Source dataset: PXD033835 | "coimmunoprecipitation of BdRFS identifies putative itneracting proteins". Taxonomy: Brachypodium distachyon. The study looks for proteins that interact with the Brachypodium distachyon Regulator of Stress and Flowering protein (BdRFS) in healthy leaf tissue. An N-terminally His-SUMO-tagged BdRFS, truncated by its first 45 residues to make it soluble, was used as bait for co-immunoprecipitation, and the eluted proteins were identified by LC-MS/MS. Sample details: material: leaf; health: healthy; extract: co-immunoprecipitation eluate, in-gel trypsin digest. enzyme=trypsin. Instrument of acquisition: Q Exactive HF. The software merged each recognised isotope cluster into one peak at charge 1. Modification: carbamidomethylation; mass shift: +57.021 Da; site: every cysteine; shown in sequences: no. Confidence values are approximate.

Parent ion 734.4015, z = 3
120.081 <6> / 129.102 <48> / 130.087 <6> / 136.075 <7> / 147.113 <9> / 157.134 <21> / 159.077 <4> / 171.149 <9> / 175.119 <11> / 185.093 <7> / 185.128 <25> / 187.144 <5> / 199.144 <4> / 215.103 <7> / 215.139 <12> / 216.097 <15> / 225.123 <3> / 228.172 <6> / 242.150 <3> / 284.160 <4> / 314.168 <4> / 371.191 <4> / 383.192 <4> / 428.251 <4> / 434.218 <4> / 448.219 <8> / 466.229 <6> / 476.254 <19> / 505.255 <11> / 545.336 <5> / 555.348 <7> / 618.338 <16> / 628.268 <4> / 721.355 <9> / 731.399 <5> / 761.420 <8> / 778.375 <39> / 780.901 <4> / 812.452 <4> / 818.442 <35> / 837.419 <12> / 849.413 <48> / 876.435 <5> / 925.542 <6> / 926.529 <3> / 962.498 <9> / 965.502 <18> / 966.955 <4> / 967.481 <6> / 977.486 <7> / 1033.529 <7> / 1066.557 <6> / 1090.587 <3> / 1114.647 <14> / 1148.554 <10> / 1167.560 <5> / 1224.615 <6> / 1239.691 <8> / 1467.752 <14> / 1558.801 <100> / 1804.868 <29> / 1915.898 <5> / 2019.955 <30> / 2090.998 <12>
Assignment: VDVKLQELKDAIAGGSTPTMK (high, 99%)
Modifications: none | Elemental formula: C95H165N25O32S | Calculated monoisotopic mass: 2200.1773 Da | Error: +2.4 ppm | Cleavages seen: 13 of 20 | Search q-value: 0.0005 | Protein: Uncharacterized protein (LOC100842588, I1ITD0) | Position in protein: 608-628 | Order taken from the database: V1-D2, K4-L5, Q6-E7, G15-T17, P18-M20
Labelled peaks:
  147.113 y1 +K
  476.254 y4 +PTM
  721.355 y7 +GST
  778.375 y8 +G
  849.413 y9 +A
  962.498 y10 +I
  1033.529 y11 +A
  1148.554 y12 +D
  215.103 b2 +VD
  314.168 b3 +V
  555.348 b5 +KL
  812.452 b7 +QE
  925.542 b8 +L
  1239.691 b11 +KDA
  129.102 y1-18
  130.087 y1-17
  242.150 int(IAG)
  371.191 int(LQE)
  428.251 int(LKDA)